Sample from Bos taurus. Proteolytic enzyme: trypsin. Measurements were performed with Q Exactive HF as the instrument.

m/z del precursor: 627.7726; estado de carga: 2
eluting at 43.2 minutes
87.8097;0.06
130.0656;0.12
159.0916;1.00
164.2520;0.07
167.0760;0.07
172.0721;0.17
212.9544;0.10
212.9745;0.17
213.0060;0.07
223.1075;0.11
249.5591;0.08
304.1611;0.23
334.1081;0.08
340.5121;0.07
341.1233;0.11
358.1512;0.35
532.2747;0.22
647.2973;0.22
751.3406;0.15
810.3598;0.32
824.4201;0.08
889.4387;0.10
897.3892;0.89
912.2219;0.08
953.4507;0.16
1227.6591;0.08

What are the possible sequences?
NGWSYDVEER
How sure: firm
Close rivals: none close

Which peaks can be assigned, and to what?
304.16 = y2; 532.27 = y4; 647.30 = y5; 810.36 = y6; 897.39 = y7; 172.07 = b2; 358.15 = b3; 341.12 = b3-17; 159.09 = imm(W)

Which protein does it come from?
NADH dehydrogenase [ubiquinone] iron-sulfur protein 4, mitochondrial (NDUFS4, Q02375), residues 141 to 150.